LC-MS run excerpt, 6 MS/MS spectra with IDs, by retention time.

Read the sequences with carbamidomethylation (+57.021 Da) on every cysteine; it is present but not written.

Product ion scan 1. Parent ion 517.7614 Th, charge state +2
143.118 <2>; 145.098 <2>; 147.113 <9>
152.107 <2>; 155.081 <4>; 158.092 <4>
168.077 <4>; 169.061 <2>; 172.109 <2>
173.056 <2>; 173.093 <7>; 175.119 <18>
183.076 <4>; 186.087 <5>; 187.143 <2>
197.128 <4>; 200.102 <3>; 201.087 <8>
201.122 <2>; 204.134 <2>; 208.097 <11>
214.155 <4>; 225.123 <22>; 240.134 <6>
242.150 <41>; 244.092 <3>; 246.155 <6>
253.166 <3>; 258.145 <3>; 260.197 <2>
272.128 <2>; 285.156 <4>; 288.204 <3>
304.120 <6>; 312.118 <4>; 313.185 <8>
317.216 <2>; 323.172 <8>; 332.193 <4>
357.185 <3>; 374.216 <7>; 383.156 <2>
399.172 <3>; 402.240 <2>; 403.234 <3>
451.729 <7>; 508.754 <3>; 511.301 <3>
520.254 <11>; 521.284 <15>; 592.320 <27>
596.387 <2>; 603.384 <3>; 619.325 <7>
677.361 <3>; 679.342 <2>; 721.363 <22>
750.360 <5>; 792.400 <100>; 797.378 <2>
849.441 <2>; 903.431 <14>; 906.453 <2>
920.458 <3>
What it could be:
1. NAVEMMIAR: good
Peak annotations: 158.092 (a2); 168.077 (b2-H2O); 169.061 (b2-NH3); 175.119 (y1); 186.087 (b2); 246.155 (y2); 285.156 (b3); 451.729 (y8-H2O++); 508.754 (p-H2O++); 750.360 (y6); 849.441 (y7); 903.431 (y8-NH3); 920.458 (y8)
Further peaks fit a co-eluting peptide: LQAEAFQAR/2 at m/z 517.28, with 242.150 (b2); 313.185 (b3); 374.216 (y3); 521.284 (y4); 592.320 (y5); 721.363 (y6); 792.400 (y7)

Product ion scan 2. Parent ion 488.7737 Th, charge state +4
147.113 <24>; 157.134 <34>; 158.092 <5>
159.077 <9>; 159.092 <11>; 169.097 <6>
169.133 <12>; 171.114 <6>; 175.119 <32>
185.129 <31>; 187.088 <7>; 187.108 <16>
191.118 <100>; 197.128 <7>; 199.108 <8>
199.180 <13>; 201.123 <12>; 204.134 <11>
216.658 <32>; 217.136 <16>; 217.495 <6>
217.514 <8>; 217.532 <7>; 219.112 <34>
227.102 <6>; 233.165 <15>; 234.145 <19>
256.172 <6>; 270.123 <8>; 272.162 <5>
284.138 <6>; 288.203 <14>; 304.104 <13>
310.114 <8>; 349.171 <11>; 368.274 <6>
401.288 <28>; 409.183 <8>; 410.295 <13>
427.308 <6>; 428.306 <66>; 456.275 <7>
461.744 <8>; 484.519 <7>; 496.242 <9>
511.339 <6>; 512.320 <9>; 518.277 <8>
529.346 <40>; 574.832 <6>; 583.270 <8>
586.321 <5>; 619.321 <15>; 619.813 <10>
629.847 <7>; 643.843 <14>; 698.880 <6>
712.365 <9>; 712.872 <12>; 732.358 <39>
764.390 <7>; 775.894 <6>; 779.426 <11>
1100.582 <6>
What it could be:
1. RWLYQRPQASHQLLR: good
Peak annotations: 158.092 (y1-NH3); 159.092 (imm(W)); 175.119 (y1); 288.203 (y2); 401.288 (y3); 456.275 (b3); 484.519 (p-NH3++++); 511.339 (y4-H2O); 512.320 (y4-NH3); 529.346 (y4); 643.843 (b10++); 712.365 (b11++); 712.872 (b11++ 13C)

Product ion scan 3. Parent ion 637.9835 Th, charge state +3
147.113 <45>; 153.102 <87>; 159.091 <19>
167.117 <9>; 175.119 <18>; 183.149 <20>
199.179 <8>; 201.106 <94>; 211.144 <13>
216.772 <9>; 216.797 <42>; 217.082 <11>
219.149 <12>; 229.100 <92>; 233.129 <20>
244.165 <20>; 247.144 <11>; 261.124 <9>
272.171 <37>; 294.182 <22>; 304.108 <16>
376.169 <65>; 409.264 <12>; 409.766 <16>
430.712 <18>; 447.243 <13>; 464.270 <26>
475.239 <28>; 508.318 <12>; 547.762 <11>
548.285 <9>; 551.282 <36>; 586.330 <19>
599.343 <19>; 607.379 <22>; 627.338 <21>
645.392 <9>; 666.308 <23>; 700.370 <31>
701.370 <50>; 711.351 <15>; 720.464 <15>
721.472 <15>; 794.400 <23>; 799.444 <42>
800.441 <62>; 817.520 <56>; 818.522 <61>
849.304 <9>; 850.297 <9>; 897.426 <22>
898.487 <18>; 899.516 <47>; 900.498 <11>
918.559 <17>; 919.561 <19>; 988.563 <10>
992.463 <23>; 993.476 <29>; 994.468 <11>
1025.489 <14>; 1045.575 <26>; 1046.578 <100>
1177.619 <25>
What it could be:
1. RVAHYPYQWYLMER: good
Peak annotations: 159.091 (imm(W)); 175.119 (y1); 447.243 (b4-NH3); 464.270 (b4); 548.285 (y4); 599.343 (a5); 627.338 (b5); 711.351 (y5); 897.426 (y6); 1025.489 (y7)
Further peaks fit a co-eluting peptide: PMFVVNTNVPR/2 at m/z 637.34, with 229.100 (b2); 272.171 (y2); 376.169 (b3); 475.239 (b4); 586.330 (y5); 700.370 (y6); 799.444 (y7); 1045.575 (y9)

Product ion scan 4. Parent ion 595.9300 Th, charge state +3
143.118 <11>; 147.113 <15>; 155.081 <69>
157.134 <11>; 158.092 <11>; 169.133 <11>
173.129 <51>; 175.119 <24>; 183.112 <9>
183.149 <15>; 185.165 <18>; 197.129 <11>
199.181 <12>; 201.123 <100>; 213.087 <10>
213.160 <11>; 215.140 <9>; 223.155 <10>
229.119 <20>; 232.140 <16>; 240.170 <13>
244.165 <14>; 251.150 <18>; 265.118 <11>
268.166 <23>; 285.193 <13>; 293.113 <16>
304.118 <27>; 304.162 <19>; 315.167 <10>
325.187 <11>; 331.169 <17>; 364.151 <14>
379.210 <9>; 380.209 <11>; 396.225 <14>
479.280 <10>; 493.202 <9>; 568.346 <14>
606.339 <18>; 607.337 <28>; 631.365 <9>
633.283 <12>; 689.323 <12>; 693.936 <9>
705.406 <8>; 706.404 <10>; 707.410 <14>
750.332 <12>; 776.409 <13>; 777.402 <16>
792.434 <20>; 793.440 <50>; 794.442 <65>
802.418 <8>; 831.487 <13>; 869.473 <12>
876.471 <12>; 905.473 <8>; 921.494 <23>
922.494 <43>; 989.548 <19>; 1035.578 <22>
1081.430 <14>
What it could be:
1. DLYEAIDSEGHSYMR: good
Peak annotations: 158.092 (y1-NH3); 175.119 (y1); 201.123 (a2); 229.119 (b2); 633.283 (y11++); 750.332 (y6); 1081.430 (y9)

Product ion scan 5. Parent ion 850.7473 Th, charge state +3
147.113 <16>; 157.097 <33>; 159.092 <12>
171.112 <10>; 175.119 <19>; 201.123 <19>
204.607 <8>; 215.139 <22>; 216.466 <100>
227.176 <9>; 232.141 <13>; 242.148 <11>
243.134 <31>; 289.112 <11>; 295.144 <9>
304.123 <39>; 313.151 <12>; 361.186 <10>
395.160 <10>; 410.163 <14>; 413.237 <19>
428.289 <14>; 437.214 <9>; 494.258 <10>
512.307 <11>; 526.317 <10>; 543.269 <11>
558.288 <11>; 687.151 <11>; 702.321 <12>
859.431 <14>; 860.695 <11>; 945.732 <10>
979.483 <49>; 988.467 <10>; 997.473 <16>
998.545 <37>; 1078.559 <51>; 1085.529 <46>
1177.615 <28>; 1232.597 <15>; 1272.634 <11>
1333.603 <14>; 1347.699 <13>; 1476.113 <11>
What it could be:
1. GVSSNLFFVEHTFPEQEIQEGR: good
Peak annotations: 157.097 (b2); 175.119 (y1); 232.141 (y2); 313.151 (b4-H2O); 361.186 (y3); 543.269 (y9++); 558.288 (b6); 859.431 (y7); 988.467 (y8); 1085.529 (y9); 1232.597 (y10)

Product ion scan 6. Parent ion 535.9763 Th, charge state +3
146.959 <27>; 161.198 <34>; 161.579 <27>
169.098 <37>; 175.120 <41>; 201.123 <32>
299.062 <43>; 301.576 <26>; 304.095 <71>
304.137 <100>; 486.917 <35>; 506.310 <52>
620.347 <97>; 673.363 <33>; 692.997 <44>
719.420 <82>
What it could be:
1. APLAPPGSPVVNALFR: good
Peak annotations: 169.098 (b2); 175.120 (y1); 506.310 (y4); 620.347 (y5); 673.363 (b8-H2O); 719.420 (y6)

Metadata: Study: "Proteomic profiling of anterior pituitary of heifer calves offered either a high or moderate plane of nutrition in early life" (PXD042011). organism=Bos taurus. The study asks how an enhanced plane of nutrition in early life affects the anterior pituitary proteome of heifer calves. Calves were fed a high or moderate plane of nutrition from 3 to 21 weeks of age. Anterior pituitary tissue was then harvested for label-free proteomics. Experimental condition: material: anterior pituitary; time: 21 weeks of age. The digestion used trypsin. The spectra come from Q Exactive HF, and fragmentation was by HCD.